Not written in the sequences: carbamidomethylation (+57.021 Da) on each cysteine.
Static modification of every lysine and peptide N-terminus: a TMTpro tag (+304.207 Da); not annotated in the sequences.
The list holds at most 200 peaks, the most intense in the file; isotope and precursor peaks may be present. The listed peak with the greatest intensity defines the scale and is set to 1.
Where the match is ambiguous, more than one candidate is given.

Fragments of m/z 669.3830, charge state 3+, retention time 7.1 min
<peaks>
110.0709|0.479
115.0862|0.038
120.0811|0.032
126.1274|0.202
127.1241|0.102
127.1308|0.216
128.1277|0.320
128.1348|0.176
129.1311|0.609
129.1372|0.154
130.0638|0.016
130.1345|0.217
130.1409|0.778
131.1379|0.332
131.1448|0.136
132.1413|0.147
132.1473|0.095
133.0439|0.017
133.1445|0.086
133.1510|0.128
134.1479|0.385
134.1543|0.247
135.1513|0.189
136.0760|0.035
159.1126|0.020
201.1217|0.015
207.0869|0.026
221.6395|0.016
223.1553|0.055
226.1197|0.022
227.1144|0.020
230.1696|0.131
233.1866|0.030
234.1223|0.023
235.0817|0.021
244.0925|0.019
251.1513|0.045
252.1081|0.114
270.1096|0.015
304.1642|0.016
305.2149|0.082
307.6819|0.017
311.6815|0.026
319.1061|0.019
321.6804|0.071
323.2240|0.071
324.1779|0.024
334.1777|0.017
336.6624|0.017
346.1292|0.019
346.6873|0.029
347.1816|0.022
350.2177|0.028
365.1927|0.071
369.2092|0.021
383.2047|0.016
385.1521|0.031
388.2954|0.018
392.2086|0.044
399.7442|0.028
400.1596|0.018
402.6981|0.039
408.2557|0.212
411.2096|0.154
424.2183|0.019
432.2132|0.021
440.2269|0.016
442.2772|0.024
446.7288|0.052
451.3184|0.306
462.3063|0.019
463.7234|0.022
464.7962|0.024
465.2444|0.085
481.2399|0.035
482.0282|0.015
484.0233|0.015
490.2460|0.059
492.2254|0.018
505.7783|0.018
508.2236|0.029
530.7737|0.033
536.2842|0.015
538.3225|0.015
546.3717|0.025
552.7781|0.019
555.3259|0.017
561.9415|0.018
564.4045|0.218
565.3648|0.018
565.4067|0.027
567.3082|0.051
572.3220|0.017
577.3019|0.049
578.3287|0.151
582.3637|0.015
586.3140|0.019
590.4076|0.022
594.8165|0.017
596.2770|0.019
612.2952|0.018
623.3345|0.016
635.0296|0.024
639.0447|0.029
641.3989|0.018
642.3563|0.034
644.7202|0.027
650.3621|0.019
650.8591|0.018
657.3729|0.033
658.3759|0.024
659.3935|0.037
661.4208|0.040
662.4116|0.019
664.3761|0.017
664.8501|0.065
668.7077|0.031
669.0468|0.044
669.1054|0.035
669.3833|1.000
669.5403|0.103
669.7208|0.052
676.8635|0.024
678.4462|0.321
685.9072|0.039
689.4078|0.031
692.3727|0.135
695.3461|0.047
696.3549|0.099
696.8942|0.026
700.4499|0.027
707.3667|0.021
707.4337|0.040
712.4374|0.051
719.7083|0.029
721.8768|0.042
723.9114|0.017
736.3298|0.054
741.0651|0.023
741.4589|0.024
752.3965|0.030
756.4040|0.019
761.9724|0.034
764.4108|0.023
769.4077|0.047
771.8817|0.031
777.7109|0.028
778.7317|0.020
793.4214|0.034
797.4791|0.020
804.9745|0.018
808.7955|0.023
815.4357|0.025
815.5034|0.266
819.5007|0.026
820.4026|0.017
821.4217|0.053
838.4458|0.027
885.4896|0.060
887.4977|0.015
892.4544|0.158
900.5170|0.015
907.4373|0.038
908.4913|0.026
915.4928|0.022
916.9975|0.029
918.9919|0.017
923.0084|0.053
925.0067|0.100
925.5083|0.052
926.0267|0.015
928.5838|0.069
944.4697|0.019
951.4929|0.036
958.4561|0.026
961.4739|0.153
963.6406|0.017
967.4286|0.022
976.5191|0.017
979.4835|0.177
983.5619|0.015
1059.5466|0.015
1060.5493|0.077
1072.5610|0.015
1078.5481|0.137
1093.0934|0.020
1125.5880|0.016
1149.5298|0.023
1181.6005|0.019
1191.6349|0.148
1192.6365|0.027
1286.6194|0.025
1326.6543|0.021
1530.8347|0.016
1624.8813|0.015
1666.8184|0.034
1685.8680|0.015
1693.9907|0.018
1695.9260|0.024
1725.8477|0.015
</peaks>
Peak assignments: 451.3184 (y1); 564.4045 (y2); 678.4462 (y3); 815.5034 (y4); 408.2557 (y4^2+); 928.5838 (y5); 464.7962 (y5^2+); 465.2444 (b1); 578.3287 (b2); 692.3727 (b3); 821.4217 (b4); 892.4544 (b5); 979.4835 (b6); 1078.5481 (b7); 1191.6349 (b8); 664.8501 (b9^2+); 721.8768 (b10^2+); 661.4208 (y3-17); 399.7442 (y4-17^2+); 961.4739 (b6-18); 1060.5493 (b7-18); 769.4077 (b11-18^2+); 664.3761 (a3); 793.4214 (a4); 951.4929 (a6); 669.3833 (precursor^3+); 223.1553 (internal-LH-28); 244.0925 (internal-NE); 251.1513 (internal-LH); 252.1081 (internal-HN); 350.2177 (internal-VLH); 365.1927 (internal-LHN); 110.0709 (H immonium); 133.0439 (C(cam) immonium); 305.2149 (tag ion); 126.1274 (tag reporter); 127.1241 (tag reporter); 127.1308 (tag reporter); 128.1277 (tag reporter); 128.1348 (tag reporter); 129.1311 (tag reporter); 129.1372 (tag reporter); 130.1345 (tag reporter); 130.1409 (tag reporter); 131.1379 (tag reporter); 131.1448 (tag reporter); 132.1413 (tag reporter); 132.1473 (tag reporter); 133.1445 (tag reporter); 133.1510 (tag reporter); 134.1479 (tag reporter); 134.1543 (tag reporter); 135.1513 (tag reporter); 565.4067 (y2 13C); 669.7208 (precursor^3+ 13C); 1192.6365 (b8 13C)
Best candidate: CLNEASVLHNLK, 99%
Modified residues: only the fixed ones
Molecular formula: C75[13C]14H150N20[15N]4O25S
Matched intensity: 70%
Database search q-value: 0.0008
Peptide ends: one end was not made by the enzyme
Residues whose order the peaks leave open: none

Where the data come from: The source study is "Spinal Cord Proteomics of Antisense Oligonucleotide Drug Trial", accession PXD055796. Organism of origin: Homo sapiens. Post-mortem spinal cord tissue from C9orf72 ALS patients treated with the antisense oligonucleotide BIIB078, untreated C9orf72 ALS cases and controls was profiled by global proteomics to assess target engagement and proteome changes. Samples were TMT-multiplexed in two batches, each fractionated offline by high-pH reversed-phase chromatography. Experimental condition: run type: fraction series; material: spinal cord tissue; extract: high-pH reversed-phase peptide fraction; fraction: 05. The enzyme used for digestion was trypsin. Acquired on Orbitrap Astral with HCD.